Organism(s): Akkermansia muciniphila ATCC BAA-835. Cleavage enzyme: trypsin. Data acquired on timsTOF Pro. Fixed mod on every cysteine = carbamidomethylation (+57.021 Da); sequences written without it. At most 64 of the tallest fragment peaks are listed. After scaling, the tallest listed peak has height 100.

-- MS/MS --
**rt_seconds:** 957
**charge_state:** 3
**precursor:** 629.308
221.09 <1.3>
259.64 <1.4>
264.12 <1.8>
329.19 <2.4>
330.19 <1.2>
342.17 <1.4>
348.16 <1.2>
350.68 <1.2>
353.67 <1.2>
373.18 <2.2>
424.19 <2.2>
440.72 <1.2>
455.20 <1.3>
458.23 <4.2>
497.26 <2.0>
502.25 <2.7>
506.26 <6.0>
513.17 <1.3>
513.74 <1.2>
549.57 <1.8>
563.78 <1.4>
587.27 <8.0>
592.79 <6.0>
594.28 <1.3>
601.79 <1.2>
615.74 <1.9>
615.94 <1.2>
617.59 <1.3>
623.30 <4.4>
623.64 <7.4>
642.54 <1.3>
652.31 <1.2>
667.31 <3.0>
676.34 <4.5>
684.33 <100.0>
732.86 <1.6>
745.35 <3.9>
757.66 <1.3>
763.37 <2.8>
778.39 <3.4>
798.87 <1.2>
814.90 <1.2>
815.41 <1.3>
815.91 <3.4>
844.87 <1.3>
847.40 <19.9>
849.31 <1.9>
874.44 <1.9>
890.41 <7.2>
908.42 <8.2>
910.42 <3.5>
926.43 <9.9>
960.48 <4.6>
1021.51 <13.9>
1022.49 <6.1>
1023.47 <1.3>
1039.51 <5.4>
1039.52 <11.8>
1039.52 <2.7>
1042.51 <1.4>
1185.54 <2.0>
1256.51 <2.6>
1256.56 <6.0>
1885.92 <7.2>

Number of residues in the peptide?
16 amino acid residues.

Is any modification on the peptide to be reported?
No, none to report.

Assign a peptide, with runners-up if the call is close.
QEAPHLSYLYPEEPGR, probability 99%

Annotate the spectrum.
mz,ion
684.33,y6
847.40,y7
1021.51,b9-18
1039.52,b9
926.43,b8
908.42,b8-18
587.27,y5
623.64,precursor-17^3
1022.49,b9-17
592.79,b10-18^2
960.48,y8
676.34,b6
623.30,precursor-18^3
458.23,y4
667.31,y6-17
763.37,b7
329.19,y3
373.18,b7-18^2
1185.54,b10-17
815.41,y14^2 iso1
455.20,b8-17^2
601.79,b10^2
814.90,y14^2

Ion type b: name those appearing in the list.
b6, b7, b8, b9 and b10.

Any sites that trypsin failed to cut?
No site was missed.

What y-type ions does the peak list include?
y3, y4, y5, y6, y7, y8 and y14.

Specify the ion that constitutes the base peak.
The identity of the m/z 684.33 peak is y6: the last 6 residues (PEEPGR), charge 1+.